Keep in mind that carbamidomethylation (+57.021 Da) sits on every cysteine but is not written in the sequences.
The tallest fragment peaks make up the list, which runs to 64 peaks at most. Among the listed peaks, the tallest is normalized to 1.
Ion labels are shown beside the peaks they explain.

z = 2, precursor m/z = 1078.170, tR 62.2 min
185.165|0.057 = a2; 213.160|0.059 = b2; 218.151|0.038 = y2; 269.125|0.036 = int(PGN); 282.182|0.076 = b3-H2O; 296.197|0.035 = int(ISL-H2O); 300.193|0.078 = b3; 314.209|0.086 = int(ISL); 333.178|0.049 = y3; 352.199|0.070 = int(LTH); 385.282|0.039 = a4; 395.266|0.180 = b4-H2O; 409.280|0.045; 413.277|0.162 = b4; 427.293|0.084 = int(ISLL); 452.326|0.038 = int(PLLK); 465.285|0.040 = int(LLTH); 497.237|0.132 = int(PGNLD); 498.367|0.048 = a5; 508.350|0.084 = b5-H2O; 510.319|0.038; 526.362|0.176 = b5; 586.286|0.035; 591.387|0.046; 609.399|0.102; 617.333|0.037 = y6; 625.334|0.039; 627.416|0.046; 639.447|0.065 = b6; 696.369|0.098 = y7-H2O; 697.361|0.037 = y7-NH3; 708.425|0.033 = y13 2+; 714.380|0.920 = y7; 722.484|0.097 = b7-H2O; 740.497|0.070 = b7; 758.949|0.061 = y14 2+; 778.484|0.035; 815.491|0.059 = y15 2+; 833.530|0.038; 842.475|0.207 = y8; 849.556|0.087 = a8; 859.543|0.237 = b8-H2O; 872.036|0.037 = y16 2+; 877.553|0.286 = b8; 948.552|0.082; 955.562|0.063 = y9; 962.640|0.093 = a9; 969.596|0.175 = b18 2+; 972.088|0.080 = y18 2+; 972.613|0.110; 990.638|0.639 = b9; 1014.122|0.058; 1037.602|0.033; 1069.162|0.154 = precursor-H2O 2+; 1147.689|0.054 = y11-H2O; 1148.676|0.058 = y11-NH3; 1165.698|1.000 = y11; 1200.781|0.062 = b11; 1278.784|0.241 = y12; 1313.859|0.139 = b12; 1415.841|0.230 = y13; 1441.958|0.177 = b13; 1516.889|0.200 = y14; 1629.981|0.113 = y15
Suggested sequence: VISLLLTHLPLLKPGNLDAK [0.99]
Modifications: none | Formula: C101H175N25O26 | Calculated mass: 2154.3140 Da | Share of listed intensity explained: 91% | From protein: Protein Smaug homolog 1 (SAMD4A, Q9UPU9) | Protein's organism: Homo sapiens | Observed mass: 2154.325 Da | Order not shown by the fragments: V1-I2, P10-L11, G15-L17, A19-K20

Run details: Organism(s): Homo sapiens. Digestion protease: trypsin. These are HCD spectra.